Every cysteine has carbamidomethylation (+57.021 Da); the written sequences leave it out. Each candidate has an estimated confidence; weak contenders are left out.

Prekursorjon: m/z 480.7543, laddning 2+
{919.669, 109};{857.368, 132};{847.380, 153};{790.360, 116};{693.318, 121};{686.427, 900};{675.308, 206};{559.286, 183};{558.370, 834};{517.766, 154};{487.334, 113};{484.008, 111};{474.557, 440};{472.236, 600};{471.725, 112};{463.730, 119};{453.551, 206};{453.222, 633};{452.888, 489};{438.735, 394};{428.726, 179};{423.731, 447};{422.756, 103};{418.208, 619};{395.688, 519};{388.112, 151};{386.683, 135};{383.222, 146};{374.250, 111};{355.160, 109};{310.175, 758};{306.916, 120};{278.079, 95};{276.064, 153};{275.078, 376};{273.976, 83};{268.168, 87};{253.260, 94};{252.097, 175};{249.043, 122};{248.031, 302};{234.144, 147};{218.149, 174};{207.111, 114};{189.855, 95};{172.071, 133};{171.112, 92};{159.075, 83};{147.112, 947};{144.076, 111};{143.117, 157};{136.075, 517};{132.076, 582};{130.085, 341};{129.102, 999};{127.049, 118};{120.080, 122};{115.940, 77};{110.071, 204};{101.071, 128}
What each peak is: 101.071 immonium Q | 129.102 y1-H2O | 130.085 y1-NH3 | 147.112 y1 | 218.149 y2 | 275.078 b2 | 374.250 y3 | 423.731 y7^2 | 472.236 parent-NH3^2 | 487.334 y4 | 558.370 y5 | 686.427 y6
Ranked matches:
  NCQALRAK (confidence 0.99)
Modifications: only the fixed ones
Calculated monoisotopic mass: 959.4971 Da
Precursor mass error: -3.2 ppm
Explained intensity: 37%
Bond coverage: 7 of 7
Source protein: Caspase-14 (CASP14, P31944)
Location: 116-123
Measured neutral mass: 959.494 Da

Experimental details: The sample analysed here came from Homo sapiens. Sample details: material: colorectal tissue, microdissected cells (FFPE); clinical group: normal mucosa. Cleaved with trypsin. Fragmentation = HCD.